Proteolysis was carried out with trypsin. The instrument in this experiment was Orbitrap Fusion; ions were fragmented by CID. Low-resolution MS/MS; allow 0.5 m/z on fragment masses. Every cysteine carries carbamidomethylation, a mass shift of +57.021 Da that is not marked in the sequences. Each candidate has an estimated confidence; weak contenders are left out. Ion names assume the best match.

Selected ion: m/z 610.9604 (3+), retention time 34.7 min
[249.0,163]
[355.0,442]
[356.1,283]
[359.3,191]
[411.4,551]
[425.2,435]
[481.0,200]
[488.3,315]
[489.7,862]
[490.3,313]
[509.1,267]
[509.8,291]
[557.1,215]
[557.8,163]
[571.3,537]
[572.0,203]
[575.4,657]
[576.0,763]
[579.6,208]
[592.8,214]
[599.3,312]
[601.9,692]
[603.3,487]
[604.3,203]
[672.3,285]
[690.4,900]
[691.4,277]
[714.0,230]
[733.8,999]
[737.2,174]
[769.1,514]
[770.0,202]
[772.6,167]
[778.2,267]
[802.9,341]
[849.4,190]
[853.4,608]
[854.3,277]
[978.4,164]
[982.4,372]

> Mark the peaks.
y3 +ALR = 359.3 | y4 +E = 488.3 | y5 +D = 603.3 | y6 +S = 690.4 | y7 +Y = 853.4 | y8 +E = 982.4 | y12^2 = 714.0 | y13^2 +Q = 778.2 | b7 = 849.4 | b7^2 = 425.2 | b8 +E = 978.4 | b8^2 = 489.7 | b9^2 +Y = 571.3 | b12^2 +SDE = 737.2 | b13^2 +A = 772.6 | b11^2 or y6-18 = 672.3 | y5 iso1 = 604.3 | y6 iso1 = 691.4 | y7 iso1 = 854.3

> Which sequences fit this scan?
FEQHHGIEYSDEALR
Reliability: 99%

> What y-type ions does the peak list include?
y3, y4, y5, y6, y7, y8, y12 and y13.

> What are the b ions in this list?
b7, b8, b9, b12 and b13.

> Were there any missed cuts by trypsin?
No.

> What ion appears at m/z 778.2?
That's y13^2 at m/z 778.2, in other words the last 13 residues (QHHGIEYSDEALR), charge 2+.